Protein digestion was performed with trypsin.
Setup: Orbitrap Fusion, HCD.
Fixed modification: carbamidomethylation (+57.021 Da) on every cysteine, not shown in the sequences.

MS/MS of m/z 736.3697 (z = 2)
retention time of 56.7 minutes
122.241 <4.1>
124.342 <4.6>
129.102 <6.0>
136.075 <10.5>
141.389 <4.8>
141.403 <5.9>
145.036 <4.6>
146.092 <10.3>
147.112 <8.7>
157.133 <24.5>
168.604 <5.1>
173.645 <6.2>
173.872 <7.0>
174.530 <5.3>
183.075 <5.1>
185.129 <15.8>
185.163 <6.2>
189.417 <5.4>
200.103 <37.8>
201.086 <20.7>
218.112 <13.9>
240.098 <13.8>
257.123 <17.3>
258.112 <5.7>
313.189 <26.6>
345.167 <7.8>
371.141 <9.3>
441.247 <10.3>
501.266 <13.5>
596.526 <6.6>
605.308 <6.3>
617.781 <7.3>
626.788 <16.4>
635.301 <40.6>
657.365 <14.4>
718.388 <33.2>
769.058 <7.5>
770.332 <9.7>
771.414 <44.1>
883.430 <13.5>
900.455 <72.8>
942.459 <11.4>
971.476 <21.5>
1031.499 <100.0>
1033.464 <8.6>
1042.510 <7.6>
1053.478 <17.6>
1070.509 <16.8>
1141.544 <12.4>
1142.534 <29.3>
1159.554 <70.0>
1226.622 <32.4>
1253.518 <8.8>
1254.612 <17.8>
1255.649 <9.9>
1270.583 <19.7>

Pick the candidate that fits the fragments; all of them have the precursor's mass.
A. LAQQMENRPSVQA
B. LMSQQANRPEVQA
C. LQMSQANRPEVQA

The peptide is LAQQMENRPSVQA (A).

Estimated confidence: secure
Assigned peaks: {"157.13": "a2+", "185.13": "b2+", "200.10": "y2-H2O+", "201.09": "y2-NH3+", "218.11": "y2+", "257.12": "internal-QQ", "313.19": "b3+", "441.25": "b4+", "501.27": "y5+", "635.30": "y11-H2O++", "657.37": "y6+", "771.41": "y7+", "883.43": "y8-NH3+", "900.46": "y8+", "971.48": "b8+", "1031.50": "y9+", "1141.54": "y10-H2O+", "1142.53": "y10-NH3+", "1159.55": "y10+", "1254.61": "b11+", "1270.58": "y11-NH3+"}